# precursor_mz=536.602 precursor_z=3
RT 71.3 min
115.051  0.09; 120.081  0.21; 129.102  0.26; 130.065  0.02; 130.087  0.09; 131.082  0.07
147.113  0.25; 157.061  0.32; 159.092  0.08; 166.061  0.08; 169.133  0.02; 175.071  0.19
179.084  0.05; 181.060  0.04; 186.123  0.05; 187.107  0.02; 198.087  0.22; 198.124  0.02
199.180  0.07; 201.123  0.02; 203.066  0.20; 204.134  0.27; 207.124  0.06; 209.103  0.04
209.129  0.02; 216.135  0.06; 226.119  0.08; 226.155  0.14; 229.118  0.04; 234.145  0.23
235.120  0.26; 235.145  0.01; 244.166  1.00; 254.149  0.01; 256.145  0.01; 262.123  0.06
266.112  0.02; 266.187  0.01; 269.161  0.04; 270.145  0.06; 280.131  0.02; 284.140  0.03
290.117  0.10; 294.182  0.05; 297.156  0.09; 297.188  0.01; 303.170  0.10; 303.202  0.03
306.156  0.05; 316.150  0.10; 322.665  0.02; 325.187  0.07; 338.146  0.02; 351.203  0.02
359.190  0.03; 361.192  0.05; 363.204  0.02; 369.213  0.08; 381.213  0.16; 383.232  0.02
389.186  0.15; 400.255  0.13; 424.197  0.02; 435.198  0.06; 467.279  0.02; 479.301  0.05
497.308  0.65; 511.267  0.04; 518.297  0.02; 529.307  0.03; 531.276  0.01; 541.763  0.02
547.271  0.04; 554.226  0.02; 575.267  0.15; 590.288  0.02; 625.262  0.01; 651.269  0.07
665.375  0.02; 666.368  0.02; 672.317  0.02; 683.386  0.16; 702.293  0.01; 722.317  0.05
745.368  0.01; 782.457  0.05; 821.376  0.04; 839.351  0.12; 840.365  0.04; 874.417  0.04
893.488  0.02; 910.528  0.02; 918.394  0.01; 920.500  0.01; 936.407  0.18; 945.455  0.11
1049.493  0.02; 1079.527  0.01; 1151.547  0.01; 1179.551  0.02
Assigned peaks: y1-H2O = 129.102 | y1-NH3 = 130.087 | y1 = 147.113 | a2 = 175.071 | b2 = 203.066 | y2-H2O = 226.155 | y2 = 244.166 | y5-H2O++ = 256.145 | int. PHA = 306.156 | b3 = 316.150 | y6++ = 322.665 | int. HAE = 338.146 | y3 = 359.190 | int. PHAE = 435.198 | y5 = 529.307 | y10++ = 541.763 | y11++ = 590.288 | int. PHAETD = 651.269 | y7 = 745.368 | y8 = 874.417 | y9 = 945.455 | y11 = 1179.551
Assignment: SDLLPHAETDAVDPK (0.99)
Modifications: none | Intensity explained: 33% | Bonds covered: 12 of 14 | Neutral mass: 1606.784 Da

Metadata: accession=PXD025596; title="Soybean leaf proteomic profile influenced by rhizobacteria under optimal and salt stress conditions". The sample material stems from Glycine max. The sample: material: leaf; setting: growth chamber, vermiculite; time: 28 days after planting. Proteins were digested with trypsin. Note that the instrument was Q Exactive HF.